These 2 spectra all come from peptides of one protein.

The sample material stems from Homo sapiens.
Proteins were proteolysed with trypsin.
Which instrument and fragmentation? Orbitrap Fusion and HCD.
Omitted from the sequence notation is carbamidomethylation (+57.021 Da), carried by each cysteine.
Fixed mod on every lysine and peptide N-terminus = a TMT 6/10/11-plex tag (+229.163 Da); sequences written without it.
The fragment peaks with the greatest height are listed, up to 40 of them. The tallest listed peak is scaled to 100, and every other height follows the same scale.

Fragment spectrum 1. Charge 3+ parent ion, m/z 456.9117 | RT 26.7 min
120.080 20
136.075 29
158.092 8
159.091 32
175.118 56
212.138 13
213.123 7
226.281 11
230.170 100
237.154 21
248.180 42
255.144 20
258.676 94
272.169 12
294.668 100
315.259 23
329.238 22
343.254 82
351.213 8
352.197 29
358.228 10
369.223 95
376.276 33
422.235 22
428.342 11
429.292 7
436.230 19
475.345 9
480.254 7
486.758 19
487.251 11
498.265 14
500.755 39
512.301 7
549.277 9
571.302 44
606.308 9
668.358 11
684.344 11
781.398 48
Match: SRDPWEPPR
Estimated confidence: secure
Alternative assignments: none
Ions assigned: 158.092 is y1-NH3, 159.091 is W immonium, 175.118 is y1, 230.170 is whole tag, 237.154 is b2²⁺, 255.144 is y2-NH3, 272.169 is y2, 294.668 is b3²⁺, 351.213 is y3-H2O, 352.197 is y3-NH3, 369.223 is y3, 436.230 is b5²⁺, 480.254 is y4-H2O, 498.265 is y4, 500.755 is b6²⁺, 549.277 is b7²⁺, 571.302 is b3-NH3, 668.358 is b4-NH3, 684.344 is y5, 781.398 is y6

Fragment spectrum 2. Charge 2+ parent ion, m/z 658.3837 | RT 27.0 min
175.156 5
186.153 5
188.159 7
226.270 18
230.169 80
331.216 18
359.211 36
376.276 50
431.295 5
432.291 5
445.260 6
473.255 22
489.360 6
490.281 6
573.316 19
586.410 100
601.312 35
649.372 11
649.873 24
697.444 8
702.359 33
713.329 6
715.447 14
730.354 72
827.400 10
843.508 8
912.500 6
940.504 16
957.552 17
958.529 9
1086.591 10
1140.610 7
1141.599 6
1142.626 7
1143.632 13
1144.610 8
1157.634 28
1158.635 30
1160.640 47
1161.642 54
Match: ENQEPLK
Estimated confidence: secure
Alternative assignments: none
Ions assigned: 230.169 is whole tag, 331.216 is a1, 359.211 is b1, 376.276 is y1, 445.260 is a2, 473.255 is b2, 489.360 is y2, 573.316 is a3, 586.410 is y3, 601.312 is b3, 649.372 is precursor-H2O²⁺, 649.873 is precursor-NH3²⁺, 697.444 is y4-H2O, 702.359 is a4, 713.329 is b4-NH3, 715.447 is y4, 730.354 is b4, 827.400 is b5, 843.508 is y5, 912.500 is a6, 940.504 is b6, 957.552 is y6

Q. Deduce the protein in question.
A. Nestin (NES, P48681).